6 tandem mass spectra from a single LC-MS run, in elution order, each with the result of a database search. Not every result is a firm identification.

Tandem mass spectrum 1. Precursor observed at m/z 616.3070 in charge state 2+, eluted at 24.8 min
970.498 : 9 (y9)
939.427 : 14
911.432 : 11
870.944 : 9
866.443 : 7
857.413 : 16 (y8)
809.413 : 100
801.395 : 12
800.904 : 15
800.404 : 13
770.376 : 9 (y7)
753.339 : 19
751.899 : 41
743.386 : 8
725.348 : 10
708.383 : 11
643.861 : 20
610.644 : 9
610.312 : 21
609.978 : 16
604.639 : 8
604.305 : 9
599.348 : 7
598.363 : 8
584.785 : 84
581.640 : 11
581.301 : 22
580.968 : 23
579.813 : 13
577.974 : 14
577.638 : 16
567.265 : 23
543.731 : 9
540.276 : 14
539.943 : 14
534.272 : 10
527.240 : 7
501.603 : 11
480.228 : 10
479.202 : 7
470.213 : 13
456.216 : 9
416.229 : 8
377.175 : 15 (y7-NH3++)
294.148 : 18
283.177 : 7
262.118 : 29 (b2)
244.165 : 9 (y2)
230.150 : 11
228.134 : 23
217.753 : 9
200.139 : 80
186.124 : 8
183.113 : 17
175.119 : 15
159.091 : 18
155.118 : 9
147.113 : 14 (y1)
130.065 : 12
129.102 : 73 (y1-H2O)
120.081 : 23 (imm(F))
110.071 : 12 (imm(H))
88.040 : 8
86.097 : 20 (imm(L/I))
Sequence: FNLSSHSQSPK, 99%
Modified residues: none
Taxon: Mus musculus
Neutral mass: 1230.599 Da
Residues the ladder does not order: F1-N2, S5-S9
Apparently also in the isolation window: RGESHWWM[Oxidation]K, 2+, precursor 616.78. Ions: 294.148 (y2); 480.228 (y3); 567.265 (b5); 753.339 (b6); 939.427 (b7)

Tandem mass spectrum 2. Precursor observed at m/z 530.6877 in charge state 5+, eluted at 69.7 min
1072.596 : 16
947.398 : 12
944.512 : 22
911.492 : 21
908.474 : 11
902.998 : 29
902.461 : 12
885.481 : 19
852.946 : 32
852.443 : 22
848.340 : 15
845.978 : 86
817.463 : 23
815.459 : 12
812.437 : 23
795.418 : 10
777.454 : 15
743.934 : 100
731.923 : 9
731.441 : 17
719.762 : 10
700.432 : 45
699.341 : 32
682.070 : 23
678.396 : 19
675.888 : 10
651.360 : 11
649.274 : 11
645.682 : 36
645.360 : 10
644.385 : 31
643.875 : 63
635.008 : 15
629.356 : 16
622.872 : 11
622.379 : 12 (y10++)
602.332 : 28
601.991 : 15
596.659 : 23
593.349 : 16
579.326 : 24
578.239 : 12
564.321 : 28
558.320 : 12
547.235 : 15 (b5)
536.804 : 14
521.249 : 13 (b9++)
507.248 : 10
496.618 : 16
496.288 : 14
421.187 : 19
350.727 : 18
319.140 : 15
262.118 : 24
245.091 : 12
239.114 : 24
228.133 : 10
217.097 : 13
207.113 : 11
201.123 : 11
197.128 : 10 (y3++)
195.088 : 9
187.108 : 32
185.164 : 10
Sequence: SGQHHIFSFFAFKENRLPLFVK, 60%; another sequence or form, 40%
Neutral mass: 2648.402 Da

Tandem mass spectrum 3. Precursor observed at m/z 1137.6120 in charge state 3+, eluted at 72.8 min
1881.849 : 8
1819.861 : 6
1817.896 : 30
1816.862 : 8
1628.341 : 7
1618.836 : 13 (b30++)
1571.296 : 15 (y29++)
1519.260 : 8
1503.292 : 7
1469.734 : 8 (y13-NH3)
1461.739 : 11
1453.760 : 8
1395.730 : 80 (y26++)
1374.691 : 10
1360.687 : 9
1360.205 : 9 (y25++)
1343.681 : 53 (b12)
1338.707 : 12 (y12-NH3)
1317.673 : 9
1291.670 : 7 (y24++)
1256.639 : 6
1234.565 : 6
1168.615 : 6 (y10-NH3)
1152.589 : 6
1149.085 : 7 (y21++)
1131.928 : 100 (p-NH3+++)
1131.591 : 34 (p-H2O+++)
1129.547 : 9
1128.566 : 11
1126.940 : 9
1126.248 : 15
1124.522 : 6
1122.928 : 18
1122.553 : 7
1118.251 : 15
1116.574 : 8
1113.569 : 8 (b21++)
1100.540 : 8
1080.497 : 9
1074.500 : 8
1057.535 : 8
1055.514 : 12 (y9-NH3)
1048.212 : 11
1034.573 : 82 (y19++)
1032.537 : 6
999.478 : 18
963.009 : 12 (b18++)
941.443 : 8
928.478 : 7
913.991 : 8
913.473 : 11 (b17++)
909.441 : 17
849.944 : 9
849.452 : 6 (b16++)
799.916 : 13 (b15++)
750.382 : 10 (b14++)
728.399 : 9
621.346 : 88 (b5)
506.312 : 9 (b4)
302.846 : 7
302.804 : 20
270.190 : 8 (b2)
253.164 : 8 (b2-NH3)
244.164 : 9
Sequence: IRHVDAHATLNDGVVVQVMGLLSNNNQALRR, 90%
Modified residues: none
Taxon: Mus musculus
Neutral mass: 3409.814 Da
Residues the ladder does not order: I1-R2, H3-V4, A8-L10, N11-D12, G13-V14, M19-L21, L22-R30

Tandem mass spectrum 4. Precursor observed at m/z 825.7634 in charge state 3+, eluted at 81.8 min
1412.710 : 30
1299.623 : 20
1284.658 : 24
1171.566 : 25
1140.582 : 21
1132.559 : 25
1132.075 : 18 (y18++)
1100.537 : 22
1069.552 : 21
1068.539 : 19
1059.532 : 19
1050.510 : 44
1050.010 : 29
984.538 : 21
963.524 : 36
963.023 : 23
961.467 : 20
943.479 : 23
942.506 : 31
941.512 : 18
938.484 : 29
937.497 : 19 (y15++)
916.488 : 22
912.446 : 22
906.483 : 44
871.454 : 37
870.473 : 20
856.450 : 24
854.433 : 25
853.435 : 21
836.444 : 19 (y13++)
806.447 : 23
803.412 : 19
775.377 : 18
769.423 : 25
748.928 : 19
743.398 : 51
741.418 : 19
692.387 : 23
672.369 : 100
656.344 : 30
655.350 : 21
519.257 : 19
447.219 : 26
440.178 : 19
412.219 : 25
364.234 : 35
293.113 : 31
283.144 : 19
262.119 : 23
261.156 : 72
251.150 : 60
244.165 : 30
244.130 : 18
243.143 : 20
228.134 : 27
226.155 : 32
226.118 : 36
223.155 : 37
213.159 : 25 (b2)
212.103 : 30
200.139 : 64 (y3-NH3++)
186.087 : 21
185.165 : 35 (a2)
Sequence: VLEMETTVEDLQWDIEKLRK, 60%; another sequence or form, 40%
Neutral mass: 2474.268 Da

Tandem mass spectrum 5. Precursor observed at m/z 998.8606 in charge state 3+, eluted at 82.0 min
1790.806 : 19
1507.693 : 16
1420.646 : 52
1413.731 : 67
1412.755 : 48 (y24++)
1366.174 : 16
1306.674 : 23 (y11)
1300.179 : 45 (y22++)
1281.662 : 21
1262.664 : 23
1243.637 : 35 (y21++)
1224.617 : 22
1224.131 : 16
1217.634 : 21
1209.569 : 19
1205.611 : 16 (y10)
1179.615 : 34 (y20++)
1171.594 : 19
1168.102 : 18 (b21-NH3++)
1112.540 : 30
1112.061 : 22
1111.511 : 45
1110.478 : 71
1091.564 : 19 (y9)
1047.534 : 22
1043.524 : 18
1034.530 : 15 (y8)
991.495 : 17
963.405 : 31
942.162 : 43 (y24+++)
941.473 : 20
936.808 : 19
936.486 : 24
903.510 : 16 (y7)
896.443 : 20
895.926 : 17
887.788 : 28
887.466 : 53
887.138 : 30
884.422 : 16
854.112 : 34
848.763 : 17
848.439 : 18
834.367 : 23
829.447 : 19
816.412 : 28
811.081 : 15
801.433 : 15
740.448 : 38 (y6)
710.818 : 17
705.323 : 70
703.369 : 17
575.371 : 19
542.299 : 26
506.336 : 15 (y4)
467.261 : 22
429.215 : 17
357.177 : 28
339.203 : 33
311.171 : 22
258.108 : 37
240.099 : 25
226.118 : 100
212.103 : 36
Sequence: AVPQLQGYLRSQFSLTNGMYPHKLVF, 90%
Modified residues: none
Taxon: Mus musculus
Neutral mass: 2993.560 Da
Residues the ladder does not order: A1-V2, P3-Q4, G7-L15, P21-H22, K23-F26
Apparently also in the isolation window: STSVPAPYISVTPDASPNVFEEPESNMK, 3+, precursor 998.47. Ions: 705.323 (y6); 834.367 (y7); 963.405 (y8); 1110.478 (y9); 1420.646 (y12)

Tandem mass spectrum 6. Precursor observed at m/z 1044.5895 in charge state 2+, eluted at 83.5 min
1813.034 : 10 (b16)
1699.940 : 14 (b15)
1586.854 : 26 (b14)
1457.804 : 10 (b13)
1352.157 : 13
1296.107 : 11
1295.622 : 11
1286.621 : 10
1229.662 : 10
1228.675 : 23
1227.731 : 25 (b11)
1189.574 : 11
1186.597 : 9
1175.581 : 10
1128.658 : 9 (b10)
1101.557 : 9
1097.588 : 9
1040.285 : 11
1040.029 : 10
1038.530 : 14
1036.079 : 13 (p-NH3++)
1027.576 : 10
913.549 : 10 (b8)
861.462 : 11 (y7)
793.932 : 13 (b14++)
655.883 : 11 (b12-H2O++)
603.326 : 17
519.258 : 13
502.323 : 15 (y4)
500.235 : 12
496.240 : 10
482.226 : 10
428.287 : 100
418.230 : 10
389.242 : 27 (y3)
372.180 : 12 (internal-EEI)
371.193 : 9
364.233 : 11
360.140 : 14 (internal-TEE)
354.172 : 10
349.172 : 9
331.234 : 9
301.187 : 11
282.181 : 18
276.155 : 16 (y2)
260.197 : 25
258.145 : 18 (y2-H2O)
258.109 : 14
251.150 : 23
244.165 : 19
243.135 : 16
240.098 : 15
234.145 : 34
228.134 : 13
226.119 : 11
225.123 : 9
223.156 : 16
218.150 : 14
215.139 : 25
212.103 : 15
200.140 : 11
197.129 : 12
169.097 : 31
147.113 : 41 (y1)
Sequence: VLFVRNLANTVTEEILEK, 90%
Modified residues: none
Taxon: Mus musculus
Neutral mass: 2087.164 Da
Residues the ladder does not order: V1-A8, N9-T10, T12-E13

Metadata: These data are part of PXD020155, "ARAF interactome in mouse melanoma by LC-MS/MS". Organism(s): Mus musculus. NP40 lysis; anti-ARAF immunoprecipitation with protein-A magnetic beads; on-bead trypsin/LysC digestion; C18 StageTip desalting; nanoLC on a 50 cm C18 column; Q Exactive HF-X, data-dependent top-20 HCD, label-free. Recorded for this sample: strain: NRAS-mutated mouse melanoma cells; material: cultured melanoma cells; medium: HAM F-12 with 10% fetal bovine serum; extract: anti-ARAF immunoprecipitation, on-bead tryptic digest. Proteins were subjected to digestion with trypsin. MS instrument: Q Exactive HF-X | fragmentation: HCD.